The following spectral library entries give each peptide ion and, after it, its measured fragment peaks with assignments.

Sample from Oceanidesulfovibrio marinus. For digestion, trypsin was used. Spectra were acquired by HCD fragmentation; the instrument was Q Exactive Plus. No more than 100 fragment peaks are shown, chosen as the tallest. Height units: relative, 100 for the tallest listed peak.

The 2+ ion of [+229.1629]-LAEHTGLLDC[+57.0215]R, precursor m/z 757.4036
110.0714; 5 = imm(H)
112.0871; 2 = imm(R-NH3)
133.0428; 2 = imm(C(cam))
136.0755; 2
149.0447; 3
158.0924; 2 = y1-NH3
159.1328; 3
167.0552; 7
173.1493; 2
175.1187; 16 = y1
175.1563; 2
176.1591; 2
188.1597; 2
189.3471; 2
221.0838; 3
225.0425; 4
230.1698; 22 = intact tag
232.1400; 2
239.0943; 7
244.1079; 2
244.1397; 2
248.1802; 8
281.0500; 5
285.0092; 2
299.0611; 25
299.0800; 2
301.6601; 2
315.2588; 8 = a1
318.1227; 3 = y2-NH3
322.1862; 3
335.1489; 100 = y2
341.0160; 2
343.2537; 13 = b1
344.9756; 2
355.0687; 7
359.0278; 13
376.2749; 10
385.2070; 2
393.2241; 3
413.2017; 2
414.2905; 6 = b2
415.0359; 8
419.7325; 2 = b6(2+)
429.0862; 5
442.3224; 2
450.1744; 2 = y3
458.3085; 2
462.2778; 2
476.2754; 3 = b7(2+)
489.3587; 3
498.2914; 4
503.1079; 2
515.3398; 2 = a3
524.3181; 13
526.2871; 6
541.3442; 6
542.1974; 2
543.3340; 11 = b3
544.2154; 3
546.2336; 2 = y4-NH3
586.2791; 2 = y10(2+)
587.3029; 3
590.3326; 2 = b9(2+)
590.4066; 3
601.3193; 2
637.3329; 2
643.4316; 2
680.3926; 6 = b4
711.8960; 2
715.3901; 5
715.7217; 4
724.8581; 5
725.3577; 5
725.9077; 3
727.3921; 4
733.3618; 4 = y6
734.4603; 5
735.3912; 3
736.7195; 2
737.0578; 2
739.4041; 3
740.3913; 7
748.3978; 10 = p-H2O(2+)
781.4410; 3 = b5
827.3241; 2
834.4148; 4 = y7
838.4601; 2 = b6
849.4856; 7
951.5478; 3 = b7
971.4714; 9 = y8
1064.6292; 2 = b8
1088.4128; 5
1100.5138; 3 = y9
1171.5505; 8 = y10
1179.6561; 29 = b9
1284.6416; 3
1339.6729; 2
1355.6718; 7
1358.6938; 4
1359.6769; 3
Match confidence: 0.99

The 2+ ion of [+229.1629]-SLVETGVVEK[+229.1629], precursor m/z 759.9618
110.0714; 5
136.0755; 8
149.0446; 9
157.1330; 5
167.0553; 15
168.0550; 3
175.1188; 8
175.1562; 3
176.1595; 5
182.0811; 10
185.1284; 9
189.9841; 3
189.9952; 3
190.1040; 3
201.0865; 3
212.1027; 4
221.0842; 7
225.0429; 10
230.1700; 46 = intact tag
239.0947; 13
248.1804; 13
253.1180; 10
281.0501; 5
299.0612; 43
301.0580; 11
301.2073; 7
302.1342; 5
317.2018; 12 = b1
329.2384; 4
341.0168; 3
354.2232; 4
355.0690; 9
357.0685; 3
359.0277; 23
361.0255; 9
361.1984; 3
376.2750; 38 = y1
388.7350; 3
397.7399; 6
415.0356; 10
417.0341; 7
417.2452; 7
426.2505; 5
429.0897; 5
430.2855; 18 = b2
431.0858; 3
447.3118; 5
453.7708; 5
462.7765; 7
466.2972; 9
467.7683; 27
472.2965; 4
473.3292; 3
476.7742; 17
505.3183; 10 = y2
518.2939; 4
527.2980; 9
529.3541; 16 = b3
532.2896; 36
535.7991; 7
541.2953; 77
548.3599; 39
554.8015; 4
558.8026; 5
562.8170; 3
567.8085; 24
574.3208; 5
576.8136; 100
579.3805; 7
600.3209; 4
602.3025; 3
604.3874; 9 = y3
633.3557; 6
641.8384; 5
645.3568; 4
650.4192; 12
650.8445; 15
656.2906; 3
658.3970; 15 = b4
660.3609; 6
688.4022; 4
694.3285; 3
707.3829; 8
742.4299; 7
750.9579; 13 = p-H2O(2+)
812.9354; 3
816.4627; 4 = b6
851.4935; 4
861.5234; 10 = y6
915.5351; 7 = b7
990.5668; 11 = y7
1014.6011; 5 = b8
1081.5868; 5
1089.6354; 7 = y8
1143.6484; 4 = b9
1152.6193; 9
1202.7235; 3 = y9
1289.7512; 3
1360.7932; 7
1361.7964; 11
Match confidence: 0.99

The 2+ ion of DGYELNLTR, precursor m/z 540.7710
100.1125; 70
101.0712; 4
102.0553; 2 = imm(E)
110.0716; 6
112.0872; 2 = imm(R-NH3)
119.0492; 2
120.0809; 3
133.0609; 2
136.0756; 100 = imm(Y)
145.0607; 4 = a2
149.0447; 2
151.0416; 2
156.0766; 2
158.0923; 5 = y1-NH3
167.0553; 4
169.0522; 4
173.0556; 4 = b2
173.1495; 1
175.1189; 19 = y1
176.1596; 2
186.0871; 5
188.1598; 2
193.0970; 6
197.1282; 2
201.1512; 2
202.1464; 2
203.1576; 3
220.4341; 4
221.0927; 2
228.1339; 3
230.1701; 23
237.1678; 5
240.0974; 2
248.1805; 5
259.1398; 3 = y2-NH3
265.1180; 4
276.1662; 8 = y2
283.0477; 2
290.1131; 6
291.0977; 1
293.1126; 7
297.1193; 2
299.0616; 4
301.0583; 15
303.0550; 6
308.1242; 2 = a3
316.2177; 2
318.1078; 2 = b3-H2O
330.1893; 3
336.1186; 7 = b3
339.1664; 2 = internal-ELN-H2O
344.2124; 10
346.9752; 2
348.2535; 3
349.2620; 3
357.1781; 2 = internal-ELN
362.1869; 2
363.0253; 2
376.2753; 12
389.2501; 6 = y3
417.0334; 2
419.0312; 5
426.2664; 2
427.2497; 47
462.3474; 2
465.1598; 2 = b4
472.2704; 5
473.3281; 17
476.2886; 2
486.2710; 3 = y4-NH3
489.3614; 2
503.2931; 19 = y4
507.3182; 7
508.3214; 26
509.3054; 11
512.3403; 6
513.3214; 8
519.3154; 4
531.8308; 5
560.3597; 6
599.3519; 1 = y5-NH3
606.3458; 4
608.4108; 1
616.3773; 28 = y5
619.3404; 6
677.3821; 8
727.4091; 5 = y6-H2O
728.4028; 2
732.4224; 5
745.4199; 27 = y6
748.4183; 4
805.4415; 2
908.4767; 2 = y7
921.5507; 3
923.5530; 3
925.5634; 5
935.5516; 3
950.5694; 7
951.5691; 15
952.5745; 21
Match confidence: 0.99